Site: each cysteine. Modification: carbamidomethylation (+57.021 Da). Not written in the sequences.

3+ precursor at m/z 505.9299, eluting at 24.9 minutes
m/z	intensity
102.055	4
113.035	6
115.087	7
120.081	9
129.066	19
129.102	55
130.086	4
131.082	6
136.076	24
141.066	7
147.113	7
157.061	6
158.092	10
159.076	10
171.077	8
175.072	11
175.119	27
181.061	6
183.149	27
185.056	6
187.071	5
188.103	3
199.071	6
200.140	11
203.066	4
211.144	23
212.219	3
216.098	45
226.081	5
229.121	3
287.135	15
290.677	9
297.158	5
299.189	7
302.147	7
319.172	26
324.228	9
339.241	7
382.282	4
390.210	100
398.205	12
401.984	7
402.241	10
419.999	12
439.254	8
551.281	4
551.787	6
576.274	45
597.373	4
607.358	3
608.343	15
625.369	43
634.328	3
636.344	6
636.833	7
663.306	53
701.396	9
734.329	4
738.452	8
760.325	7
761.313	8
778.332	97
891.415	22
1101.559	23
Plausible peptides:
1. TNAKPIIN[Deamidated]SADAGSR, very high
Mass error: -0.7 ppm | Intensity explained: 76% | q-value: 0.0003 | Protein: Bifunctional carbon monoxide dehydrogenase/acetyl-CoA synthase, methyltransferase subunit (CD630_07270, Q189S6) | Taxon: Clostridioides difficile | Measured neutral mass: 1514.768 Da
What each peak is:
m/z 129.066: internal AG
m/z 131.082: internal SA-CO
m/z 141.066: internal SA-H2O
m/z 158.092: y1-NH3+
m/z 159.076: internal SA
m/z 175.072: internal N[Deamidated]S-CO
m/z 175.119: y1+
m/z 183.149: internal PI-CO
m/z 185.056: internal N[Deamidated]S-H2O
m/z 187.071: internal AD
m/z 188.103: a2+
m/z 199.071: b2-NH3+
m/z 200.140: internal AK
m/z 203.066: internal N[Deamidated]S
m/z 211.144: internal PI
m/z 216.098: b2+
m/z 287.135: b3+
m/z 302.147: y3-NH3+
m/z 319.172: y3+
m/z 324.228: internal PII
m/z 339.241: internal KPI
m/z 390.210: y4+
m/z 398.205: b4-NH3+
m/z 439.254: internal PIIN[Deamidated]
m/z 551.281: y11++
m/z 576.274: y6+
m/z 597.373: a6+
m/z 607.358: b6-H2O+
m/z 608.343: b6-NH3+
m/z 625.369: b6+
m/z 663.306: y7+
m/z 738.452: b7+
m/z 760.325: y8-H2O+
m/z 761.313: y8-NH3+
m/z 778.332: y8+
m/z 891.415: y9+
m/z 1101.559: y11+

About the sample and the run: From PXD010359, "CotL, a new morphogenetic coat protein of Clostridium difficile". Organism(s): Clostridioides difficile 630. Sample conditions: strain: 630; material: spores; extract: total spore proteins, urea 8 M. The protein sample was treated with trypsin for digestion. Precursors were fragmented using HCD; instrument: Q Exactive HF.